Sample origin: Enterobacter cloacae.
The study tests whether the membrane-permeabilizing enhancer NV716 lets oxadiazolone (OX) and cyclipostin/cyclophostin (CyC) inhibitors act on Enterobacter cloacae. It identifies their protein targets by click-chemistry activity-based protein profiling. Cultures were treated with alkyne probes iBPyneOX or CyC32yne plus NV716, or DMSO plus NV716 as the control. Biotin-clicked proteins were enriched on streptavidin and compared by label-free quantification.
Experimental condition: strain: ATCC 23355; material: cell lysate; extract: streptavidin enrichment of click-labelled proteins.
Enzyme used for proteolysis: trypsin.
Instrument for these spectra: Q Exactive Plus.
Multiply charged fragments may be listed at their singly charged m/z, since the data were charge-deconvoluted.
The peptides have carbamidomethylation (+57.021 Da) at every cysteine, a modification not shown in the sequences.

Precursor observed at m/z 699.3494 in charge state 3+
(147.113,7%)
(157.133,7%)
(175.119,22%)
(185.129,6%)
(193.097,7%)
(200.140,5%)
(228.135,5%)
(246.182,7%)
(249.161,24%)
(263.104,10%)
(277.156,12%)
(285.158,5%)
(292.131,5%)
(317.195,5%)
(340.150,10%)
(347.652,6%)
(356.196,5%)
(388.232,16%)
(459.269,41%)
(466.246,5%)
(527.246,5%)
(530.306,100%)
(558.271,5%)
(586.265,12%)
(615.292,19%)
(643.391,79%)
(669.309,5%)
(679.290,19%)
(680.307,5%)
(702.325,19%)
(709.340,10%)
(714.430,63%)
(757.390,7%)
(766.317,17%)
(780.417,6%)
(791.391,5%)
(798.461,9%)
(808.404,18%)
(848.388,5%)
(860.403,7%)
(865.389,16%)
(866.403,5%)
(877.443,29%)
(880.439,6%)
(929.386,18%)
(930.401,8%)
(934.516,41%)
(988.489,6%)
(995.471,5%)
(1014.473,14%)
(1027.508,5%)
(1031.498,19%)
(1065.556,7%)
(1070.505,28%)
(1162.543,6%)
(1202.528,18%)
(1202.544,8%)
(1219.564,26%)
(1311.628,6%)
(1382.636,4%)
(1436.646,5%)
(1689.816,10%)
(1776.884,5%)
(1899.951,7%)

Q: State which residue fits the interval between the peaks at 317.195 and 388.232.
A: A residue mass of 71.037, that of alanine (A), matches the observed gap of 71.037.

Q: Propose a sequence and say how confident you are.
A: YITNHSSGK(carb)MGYAIAAAAAR (confidence 90%)

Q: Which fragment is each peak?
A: AI-CO internal at 157.133; y1+ at 175.119; AI internal at 185.129; a2+ at 249.161; b2+ at 277.156; AAAA internal at 285.158; GYA internal at 292.131; y3+ at 317.195; y4+ at 388.232; y5+ at 459.269; ITNH internal at 466.246; y6+ at 530.306; y7+ at 643.391; y8+ at 714.430; b8+ at 860.403; y10+ at 934.516; b9-NH3+ at 1014.473; b9+ at 1031.498; y11+ at 1065.556; b10+ at 1162.543; b11-NH3+ at 1202.528; b11+ at 1219.564; b13-NH3+ at 1436.646

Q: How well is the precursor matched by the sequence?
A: Theoretical m/z 699.3496; mass error -0.3 ppm.